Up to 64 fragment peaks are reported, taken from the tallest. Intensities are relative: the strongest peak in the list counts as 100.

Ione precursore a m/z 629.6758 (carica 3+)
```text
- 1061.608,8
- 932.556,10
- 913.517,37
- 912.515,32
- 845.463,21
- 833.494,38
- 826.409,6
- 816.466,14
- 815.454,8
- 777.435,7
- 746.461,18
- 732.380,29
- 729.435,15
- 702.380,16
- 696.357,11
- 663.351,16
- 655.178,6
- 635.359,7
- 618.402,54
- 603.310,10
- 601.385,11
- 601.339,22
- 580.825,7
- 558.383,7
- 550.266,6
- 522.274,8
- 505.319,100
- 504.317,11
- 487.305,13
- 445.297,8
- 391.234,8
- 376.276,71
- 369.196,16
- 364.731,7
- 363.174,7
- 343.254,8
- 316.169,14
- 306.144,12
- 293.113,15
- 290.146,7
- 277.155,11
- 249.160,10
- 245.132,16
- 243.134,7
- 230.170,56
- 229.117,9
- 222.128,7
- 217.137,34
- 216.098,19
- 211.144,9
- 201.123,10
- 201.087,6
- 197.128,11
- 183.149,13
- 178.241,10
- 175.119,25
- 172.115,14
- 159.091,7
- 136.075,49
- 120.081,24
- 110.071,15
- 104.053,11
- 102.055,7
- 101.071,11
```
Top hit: MLAAYLYEVSQLEK(tmt) 99%
PTMs: a TMT 6/10/11-plex tag on K14; Calculated mass: 1886.0062 Da; Error: -0.3 ppm; Matched intensity: 63%; Bond coverage: 11 of 13; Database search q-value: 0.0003; Protein match: Cytosolic non-specific dipeptidase (CNDP2, A0ABI7X4T6); Organism: Felis catus; Order taken from the database: M1-L2, A4-Y5
What each peak is: 101.071 (Q immonium) | 102.055 (E immonium) | 104.053 (M immonium) | 136.075 (Y immonium) | 201.123 (EV-CO internal) | 216.098 (SQ internal) | 217.137 (a2) | 229.117 (EV internal) | 230.170 (cleaved tag) | 243.134 (LE internal) | 245.132 (b2) | 249.160 (YL-CO internal) | 277.155 (YL internal) | 293.113 (YE internal) | 306.144 (AAY internal) | 316.169 (b3) | 364.731 (y4-H2O²⁺) | 369.196 (b4-H2O) | 376.276 (y1) | 487.305 (y2-H2O) | 505.319 (y2) | 522.274 (a5) | 550.266 (b5) | 618.402 (y3) | 635.359 (a6) | 663.351 (b6) | 729.435 (y4-NH3) | 746.461 (y4) | 816.466 (y5-NH3) | 826.409 (b7) | 833.494 (y5) | 932.556 (y6) | 1061.608 (y7)

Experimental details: Sample: Felis catus. Sample details: material: kidney medulla. Digested with trypsin. Spectra from Orbitrap Fusion Lumos.